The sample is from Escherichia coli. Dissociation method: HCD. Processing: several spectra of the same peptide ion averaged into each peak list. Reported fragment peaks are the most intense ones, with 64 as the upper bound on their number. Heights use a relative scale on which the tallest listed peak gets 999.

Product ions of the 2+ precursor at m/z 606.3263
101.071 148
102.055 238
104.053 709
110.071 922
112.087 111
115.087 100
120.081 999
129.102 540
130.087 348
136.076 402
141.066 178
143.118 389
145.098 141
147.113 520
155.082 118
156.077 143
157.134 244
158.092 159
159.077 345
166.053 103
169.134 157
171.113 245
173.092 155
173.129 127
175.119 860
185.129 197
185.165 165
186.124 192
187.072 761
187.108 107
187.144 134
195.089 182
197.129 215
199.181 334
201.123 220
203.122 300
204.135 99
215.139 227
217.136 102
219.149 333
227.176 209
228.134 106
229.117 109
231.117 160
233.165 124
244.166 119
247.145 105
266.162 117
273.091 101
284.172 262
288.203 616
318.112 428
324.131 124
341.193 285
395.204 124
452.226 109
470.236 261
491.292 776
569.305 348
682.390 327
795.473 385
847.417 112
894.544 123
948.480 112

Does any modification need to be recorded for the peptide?
No, none to report.

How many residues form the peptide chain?
Length: 11 residues.

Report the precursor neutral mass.
Neutral mass: 1210.638 Da; formula: (m/z − 1.00728) × 2.

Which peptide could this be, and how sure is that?
GEMVLIVEGHK (confidence 99%)

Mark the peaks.
immonium E: 102.055
immonium M: 104.053
immonium H: 110.071
y1-H2O+: 129.102
y1-NH3+: 130.087
y1+: 147.113
a2+: 159.077
b2+: 187.072
y2-H2O+: 266.162
y2+: 284.172
b3+: 318.112
internal EGH: 324.131
y3+: 341.193
y4-H2O+: 452.226
y4+: 470.236
y5+: 569.305
y6+: 682.390
y7+: 795.473
y8+: 894.544

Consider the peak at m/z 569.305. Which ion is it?
The signal at m/z 569.305 is annotated y5+: the last 5 residues (VEGHK), charge 1+.

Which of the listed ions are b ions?
b2 and b3.

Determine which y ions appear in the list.
y1, y2, y3, y4, y5, y6, y7 and y8.

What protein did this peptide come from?
Ribosomal RNA small subunit methyltransferase I (rsmI, P67087), residues 226 to 236.